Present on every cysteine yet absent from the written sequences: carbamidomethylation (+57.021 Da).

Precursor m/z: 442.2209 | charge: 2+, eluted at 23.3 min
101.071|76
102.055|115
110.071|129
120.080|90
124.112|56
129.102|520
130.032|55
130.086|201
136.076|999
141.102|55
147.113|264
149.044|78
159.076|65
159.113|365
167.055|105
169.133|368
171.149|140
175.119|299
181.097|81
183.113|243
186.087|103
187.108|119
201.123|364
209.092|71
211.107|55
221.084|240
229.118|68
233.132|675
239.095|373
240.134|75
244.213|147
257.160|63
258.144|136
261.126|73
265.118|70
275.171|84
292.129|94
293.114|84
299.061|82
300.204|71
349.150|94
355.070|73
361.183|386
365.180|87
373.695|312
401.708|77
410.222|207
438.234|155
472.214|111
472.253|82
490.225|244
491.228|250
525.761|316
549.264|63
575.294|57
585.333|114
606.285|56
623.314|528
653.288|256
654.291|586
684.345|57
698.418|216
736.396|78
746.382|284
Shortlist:
1. M[Oxidation]IGQYQK	firm
Theoretical neutral mass: 882.4269 Da
Error: +0.3 ppm
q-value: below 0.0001
Protein match: Hsc70-interacting protein, putative (EHI_158050, C4M2C4)
Residues: 193-199
Organism: Entamoeba histolytica
Residues whose order the peaks leave open: G3-Q4
Fragment ions:
101.071|76 (immonium Q)
102.055|115 (unassigned)
110.071|129 (unassigned)
120.080|90 (unassigned)
124.112|56 (unassigned)
129.102|520 (y1-H2O)
130.032|55 (unassigned)
130.086|201 (y1-NH3)
136.076|999 (immonium Y)
141.102|55 (unassigned)
147.113|264 (y1)
149.044|78 (unassigned)
159.076|65 (unassigned)
159.113|365 (unassigned)
167.055|105 (unassigned)
169.133|368 (unassigned)
171.149|140 (unassigned)
175.119|299 (unassigned)
181.097|81 (unassigned)
183.113|243 (unassigned)
186.087|103 (unassigned)
187.108|119 (unassigned)
201.123|364 (unassigned)
209.092|71 (unassigned)
211.107|55 (unassigned)
221.084|240 (unassigned)
229.118|68 (unassigned)
233.132|675 (a2)
239.095|373 (unassigned)
240.134|75 (unassigned)
244.213|147 (unassigned)
257.160|63 (y2-H2O)
258.144|136 (y2-NH3)
261.126|73 (b2)
265.118|70 (unassigned)
275.171|84 (y2)
292.129|94 (unassigned)
293.114|84 (unassigned)
299.061|82 (unassigned)
300.204|71 (unassigned)
349.150|94 (internal GQY)
355.070|73 (unassigned)
361.183|386 (unassigned)
365.180|87 (unassigned)
373.695|312 (unassigned)
401.708|77 (unassigned)
410.222|207 (precursor-CH4SO^2)
438.234|155 (y3)
472.214|111 (unassigned)
472.253|82 (unassigned)
490.225|244 (unassigned)
491.228|250 (unassigned)
525.761|316 (unassigned)
549.264|63 (y4-NH3)
575.294|57 (unassigned)
585.333|114 (unassigned)
606.285|56 (y5-NH3)
623.314|528 (y5)
653.288|256 (unassigned)
654.291|586 (unassigned)
684.345|57 (unassigned)
698.418|216 (unassigned)
736.396|78 (y6)
746.382|284 (unassigned)

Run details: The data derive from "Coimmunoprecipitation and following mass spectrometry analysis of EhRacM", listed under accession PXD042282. The material is from Entamoeba histolytica HM-1:IMSS. Recorded for this sample: strain: HM-1:IMSS; material: trophozoites; genotype: HA-EhRacM overexpression; treatment: DSP crosslinking; medium: BIS medium; extract: anti-HA co-immunoprecipitation eluate. Enzymatic digestion was performed using trypsin. Spectrometer: Orbitrap Fusion Lumos.